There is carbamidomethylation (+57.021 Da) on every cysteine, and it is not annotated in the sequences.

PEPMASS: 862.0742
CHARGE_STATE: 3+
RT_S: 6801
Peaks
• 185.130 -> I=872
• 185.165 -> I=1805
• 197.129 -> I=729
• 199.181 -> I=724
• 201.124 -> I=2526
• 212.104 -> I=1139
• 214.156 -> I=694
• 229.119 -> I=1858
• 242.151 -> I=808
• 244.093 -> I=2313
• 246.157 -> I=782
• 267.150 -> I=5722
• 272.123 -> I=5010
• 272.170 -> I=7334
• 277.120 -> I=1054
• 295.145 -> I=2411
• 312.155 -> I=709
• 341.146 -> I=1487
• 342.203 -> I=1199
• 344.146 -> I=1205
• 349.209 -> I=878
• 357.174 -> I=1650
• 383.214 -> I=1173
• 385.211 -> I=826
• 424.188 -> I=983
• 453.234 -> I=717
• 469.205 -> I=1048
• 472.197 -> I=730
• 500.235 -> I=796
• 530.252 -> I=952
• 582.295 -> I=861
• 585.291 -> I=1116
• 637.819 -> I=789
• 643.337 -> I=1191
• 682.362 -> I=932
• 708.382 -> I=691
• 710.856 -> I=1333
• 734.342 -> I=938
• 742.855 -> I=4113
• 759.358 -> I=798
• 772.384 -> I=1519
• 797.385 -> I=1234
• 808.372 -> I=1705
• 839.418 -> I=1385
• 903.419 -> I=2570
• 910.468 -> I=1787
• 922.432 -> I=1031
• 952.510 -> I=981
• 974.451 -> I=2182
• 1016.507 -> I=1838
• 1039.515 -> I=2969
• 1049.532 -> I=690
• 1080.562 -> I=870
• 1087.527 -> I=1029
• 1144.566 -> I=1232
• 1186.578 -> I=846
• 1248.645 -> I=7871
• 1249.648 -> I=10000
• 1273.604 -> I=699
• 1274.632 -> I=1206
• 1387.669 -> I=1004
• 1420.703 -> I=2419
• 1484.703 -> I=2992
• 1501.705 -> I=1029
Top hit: GVDLDQLLDMPNEQLMELM[Oxidation]HAR
Certainty: 90%
Mods: oxidation on M19; Calculated mass: 2583.2131 Da; Explained intensity: 38%; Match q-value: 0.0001; Protein match: 40S ribosomal protein S15 (S15, Q66SV9); Protein positions: 21-42; Taxon: Bombyx mori; Observed mass: 2583.201 Da
Fragment ions: 246.157 -> y2; 272.123 -> b3; 341.146 -> int. PNE; 342.203 -> int. LLD; 344.146 -> int. DLD; 383.214 -> y3; 385.211 -> b4; 469.205 -> int. PNEQ; 500.235 -> b5; 530.252 -> y4; 643.337 -> y5; 708.382 -> y6-CH4SO; 710.856 -> y12-CH4SO 2+; 734.342 -> y12-NH3 2+; 742.855 -> y12 2+; 772.384 -> y6; 808.372 -> y13 2+; 839.418 -> y7-CH4SO; 903.419 -> y7; 922.432 -> y15 2+; 952.510 -> y8-CH4SO; 1016.507 -> y8; 1080.562 -> y9-CH4SO; 1144.566 -> y9; 1273.604 -> y10; 1387.669 -> y11; 1420.703 -> y12-CH4SO; 1484.703 -> y12

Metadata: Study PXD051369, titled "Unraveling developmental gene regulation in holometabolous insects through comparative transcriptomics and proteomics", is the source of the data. Material from Bombyx mori was analysed. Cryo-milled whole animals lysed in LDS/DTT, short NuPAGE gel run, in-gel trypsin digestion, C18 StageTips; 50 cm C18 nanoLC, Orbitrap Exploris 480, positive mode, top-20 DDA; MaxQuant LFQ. Conditions of this sample: material: whole animal; time: pupa, day 3 post-pupation; stage: pupa. The protein sample was treated with trypsin for digestion. For these measurements the instrument was Orbitrap Exploris 480 and fragmentation was done by HCD.